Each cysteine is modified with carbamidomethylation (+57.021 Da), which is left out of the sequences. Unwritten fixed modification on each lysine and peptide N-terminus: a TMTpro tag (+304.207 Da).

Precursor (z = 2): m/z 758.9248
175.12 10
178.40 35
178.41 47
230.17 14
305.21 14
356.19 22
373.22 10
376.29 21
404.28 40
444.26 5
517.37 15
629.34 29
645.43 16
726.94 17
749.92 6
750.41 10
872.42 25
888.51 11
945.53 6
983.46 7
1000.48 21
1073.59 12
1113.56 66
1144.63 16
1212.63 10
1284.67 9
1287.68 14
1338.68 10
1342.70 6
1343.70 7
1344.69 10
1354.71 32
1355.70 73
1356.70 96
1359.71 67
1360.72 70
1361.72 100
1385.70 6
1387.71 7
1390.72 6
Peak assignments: y1 at 175.12; tag ion at 305.21; y3-NH3 at 356.19; y3 at 373.22; a1 at 376.29; b1 at 404.28; y4 at 444.26; b2 at 517.37; y6 at 629.34; b3 at 645.43; p-H2O++ at 749.92; p-NH3++ at 750.41; y9 at 872.42; b6 at 888.51; b7 at 945.53; y10-NH3 at 983.46; y10 at 1000.48; b8 at 1073.59; y11 at 1113.56; b9 at 1144.63
Likeliest peptide: VLQGGEGQAPTR (almost certain)
Modified residues: only the fixed ones
Molecular formula: C58[13C]7H110N18[15N]2O21
Monoisotopic mass: 1515.8330 Da
Intensity explained: 36%
Backbone bonds with an ion: 8 of 11
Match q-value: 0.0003
Organism: Homo sapiens
Precursor neutral mass: 1515.835 Da
Cleavage: one end was not made by the enzyme
Stretches of unproven order: G4-E6, P10-T11

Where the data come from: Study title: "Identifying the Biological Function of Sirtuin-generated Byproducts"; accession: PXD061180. Organism(s): Homo sapiens. Conditions of this sample: strain: HCT116; material: cell lysate; extract: soluble fraction after 48-58 °C heat gradient; multiplexed treatments: water control, O-acetyl-ADP-ribose, ADP-ribose, nicotinamide, NAD, AMP (1 mM each). Digest: trypsin. Recorded with HCD fragmentation (instrument: Orbitrap Fusion Lumos).